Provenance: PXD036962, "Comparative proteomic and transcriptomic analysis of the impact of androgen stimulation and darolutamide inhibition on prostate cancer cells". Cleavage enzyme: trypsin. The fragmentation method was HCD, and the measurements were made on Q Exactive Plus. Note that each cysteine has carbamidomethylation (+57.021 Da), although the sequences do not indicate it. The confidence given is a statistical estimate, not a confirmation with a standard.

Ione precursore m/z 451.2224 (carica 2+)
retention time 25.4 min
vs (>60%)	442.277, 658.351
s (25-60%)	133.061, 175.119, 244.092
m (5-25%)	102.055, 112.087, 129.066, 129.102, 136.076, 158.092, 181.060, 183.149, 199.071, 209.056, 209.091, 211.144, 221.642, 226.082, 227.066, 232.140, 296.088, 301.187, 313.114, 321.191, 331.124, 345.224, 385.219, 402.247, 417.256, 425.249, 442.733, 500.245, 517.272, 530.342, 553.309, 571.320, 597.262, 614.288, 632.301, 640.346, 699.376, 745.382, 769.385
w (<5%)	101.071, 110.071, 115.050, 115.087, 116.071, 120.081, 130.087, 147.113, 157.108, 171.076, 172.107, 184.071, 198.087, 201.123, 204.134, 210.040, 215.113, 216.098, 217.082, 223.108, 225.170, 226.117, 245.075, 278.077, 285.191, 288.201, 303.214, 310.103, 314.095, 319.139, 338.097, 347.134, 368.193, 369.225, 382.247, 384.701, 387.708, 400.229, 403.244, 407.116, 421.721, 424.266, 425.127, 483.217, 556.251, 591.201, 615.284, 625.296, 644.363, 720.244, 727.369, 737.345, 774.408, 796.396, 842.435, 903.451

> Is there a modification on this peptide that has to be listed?
Negative.

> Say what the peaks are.
y1 175.12
y2 232.14
y3 345.22
y4 442.28
y4^2 221.64
y5 571.32
y6 658.35
b2 244.09
b3 331.12
y1-H2O 157.11
y1-NH3 158.09
y2-NH3 215.11
y4-H2O 424.27
y4-NH3 425.25
y5-H2O 553.31
y6-H2O 640.35
y7-NH3 769.39
y7-H2O^2 384.70
b2-H2O 226.08
b2-NH3 227.07
b3-H2O 313.11
b3-NH3 314.10
a2 216.10
int PL-CO 183.15
int SE-H2O 199.07
int PL 211.14
int SE 217.08
immonium Q 101.07
immonium E 102.06
immonium R-NH3 112.09

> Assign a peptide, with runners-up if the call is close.
DQSEPLGR
Estimated probability: 99%
Probable second peptide in the scan: RLDDNIR, 2+, precursor 451.25. Ions: y2 288.20, b3 385.22, y3 402.25, b4 500.25, y4 517.27, b5 614.29, y5 632.30, b6 727.37, y6 745.38